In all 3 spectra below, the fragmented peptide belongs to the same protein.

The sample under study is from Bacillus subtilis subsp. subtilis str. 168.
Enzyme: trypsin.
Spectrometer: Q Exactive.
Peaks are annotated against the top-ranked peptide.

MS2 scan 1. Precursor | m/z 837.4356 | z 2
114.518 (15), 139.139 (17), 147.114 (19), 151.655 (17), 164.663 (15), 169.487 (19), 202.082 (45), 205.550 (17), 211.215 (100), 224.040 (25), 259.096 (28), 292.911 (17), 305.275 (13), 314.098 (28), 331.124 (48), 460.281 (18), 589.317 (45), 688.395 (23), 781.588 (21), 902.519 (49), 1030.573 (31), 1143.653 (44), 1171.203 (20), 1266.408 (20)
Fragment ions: {"147.11": "y1", "460.28": "y4", "589.32": "y5", "688.40": "y6", "902.52": "y8", "1030.57": "y9", "1143.65": "y10", "202.08": "b2", "331.12": "b3", "314.10": "b3-17"}
Top hit: SNEEALQTIVEAIEK
Reliability: high

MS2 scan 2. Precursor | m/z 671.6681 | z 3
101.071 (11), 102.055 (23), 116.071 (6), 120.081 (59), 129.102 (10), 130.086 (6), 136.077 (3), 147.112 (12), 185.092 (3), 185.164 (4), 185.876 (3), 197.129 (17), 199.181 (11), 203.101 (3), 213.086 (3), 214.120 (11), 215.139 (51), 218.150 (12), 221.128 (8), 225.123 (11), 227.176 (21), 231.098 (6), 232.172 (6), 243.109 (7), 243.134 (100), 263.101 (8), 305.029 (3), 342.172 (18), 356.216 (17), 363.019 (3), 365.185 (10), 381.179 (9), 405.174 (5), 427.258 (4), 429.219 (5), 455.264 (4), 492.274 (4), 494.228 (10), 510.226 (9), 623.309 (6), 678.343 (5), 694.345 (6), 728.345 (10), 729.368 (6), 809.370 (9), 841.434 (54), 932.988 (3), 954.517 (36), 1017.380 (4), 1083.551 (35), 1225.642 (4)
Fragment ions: {"147.11": "y1", "218.15": "y2", "381.18": "y3", "510.23": "y4", "623.31": "y5", "694.35": "y6", "809.37": "y7", "214.12": "b2", "342.17": "b3", "455.26": "b4", "129.10": "y1-18", "130.09": "y1-17", "101.07": "Q immonium", "102.06": "E immonium", "120.08": "F immonium"}
Top hit: VNQIGTLTETFDAIEM(diox)AK
Reliability: fairly high

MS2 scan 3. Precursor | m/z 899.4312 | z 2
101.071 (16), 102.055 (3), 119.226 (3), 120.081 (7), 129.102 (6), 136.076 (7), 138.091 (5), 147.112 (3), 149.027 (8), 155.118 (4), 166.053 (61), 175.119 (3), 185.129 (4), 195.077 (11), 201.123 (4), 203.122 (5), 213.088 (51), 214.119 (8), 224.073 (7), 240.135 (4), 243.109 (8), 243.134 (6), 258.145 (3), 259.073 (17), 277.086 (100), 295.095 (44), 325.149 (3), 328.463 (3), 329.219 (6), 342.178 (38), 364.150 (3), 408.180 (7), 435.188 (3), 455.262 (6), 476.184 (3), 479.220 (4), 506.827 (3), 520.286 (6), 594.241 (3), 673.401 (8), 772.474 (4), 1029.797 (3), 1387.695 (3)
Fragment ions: {"166.05": "y1", "295.10": "y2", "408.18": "y3", "479.22": "y4", "594.24": "y5", "214.12": "b2", "342.18": "b3", "455.26": "b4", "277.09": "y2-18", "325.15": "b3-17", "185.13": "internal AI", "243.11": "internal NQ", "243.13": "internal IE", "364.15": "internal TFD", "435.19": "internal TFDA", "101.07": "Q immonium", "102.06": "E immonium", "120.08": "F immonium"}
Top hit: VNQIGTLTETFDAIEM(ox)
Reliability: high

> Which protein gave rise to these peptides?
Enolase (eno, P37869).

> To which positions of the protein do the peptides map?
SNEEALQTIVEAIEK (214-228), VNQIGTLTETFDAIEM (340-355), VNQIGTLTETFDAIEMAK (340-357).

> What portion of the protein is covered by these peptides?
33 of 430 residues; coverage 8%.